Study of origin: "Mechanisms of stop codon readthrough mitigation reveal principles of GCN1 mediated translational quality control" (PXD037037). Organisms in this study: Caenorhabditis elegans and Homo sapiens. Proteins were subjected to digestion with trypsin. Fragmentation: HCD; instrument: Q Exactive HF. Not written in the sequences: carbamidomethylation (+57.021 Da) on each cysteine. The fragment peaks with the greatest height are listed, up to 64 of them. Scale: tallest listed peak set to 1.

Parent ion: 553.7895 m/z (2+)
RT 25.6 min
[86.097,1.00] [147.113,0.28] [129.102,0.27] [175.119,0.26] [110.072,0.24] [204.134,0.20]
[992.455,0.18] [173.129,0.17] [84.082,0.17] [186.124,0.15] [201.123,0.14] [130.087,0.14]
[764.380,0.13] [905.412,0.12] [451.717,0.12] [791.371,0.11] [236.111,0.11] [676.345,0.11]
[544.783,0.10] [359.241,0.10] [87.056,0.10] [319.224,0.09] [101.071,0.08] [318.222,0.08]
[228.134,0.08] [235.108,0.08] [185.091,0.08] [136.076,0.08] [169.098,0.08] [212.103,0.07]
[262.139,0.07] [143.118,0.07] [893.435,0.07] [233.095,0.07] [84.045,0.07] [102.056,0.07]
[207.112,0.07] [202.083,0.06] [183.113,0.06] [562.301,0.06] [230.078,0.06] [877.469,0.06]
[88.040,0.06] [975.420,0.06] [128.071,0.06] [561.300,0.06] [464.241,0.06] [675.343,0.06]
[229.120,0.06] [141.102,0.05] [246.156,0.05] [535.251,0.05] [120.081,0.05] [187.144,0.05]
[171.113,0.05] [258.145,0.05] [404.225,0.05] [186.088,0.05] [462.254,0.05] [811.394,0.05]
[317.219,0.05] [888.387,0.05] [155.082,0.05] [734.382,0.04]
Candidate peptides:
* QTISSQTVDK - 99%
Molecular formula: C45H79N13O19
Theoretical neutral mass: 1105.5615 Da
Error: +2.6 ppm
Explained intensity: 37%
Precursor neutral mass: 1105.564 Da
Residues whose order the peaks leave open: Q1-T2, S4-Q6, T7-V8
Peaks accounted for: 84.045 [Q-NH3 immonium]; 84.082 [K-NH3 immonium]; 86.097 [L/I immonium]; 88.040 [D immonium]; 101.071 [a1]; 129.102 [y1-H2O]; 130.087 [y1-NH3]; 147.113 [y1]; 212.103 [b2-H2O]; 262.139 [y2]; 462.254 [y4]; 544.783 [parent-H2O²⁺]; 764.380 [y7]; 877.469 [y8]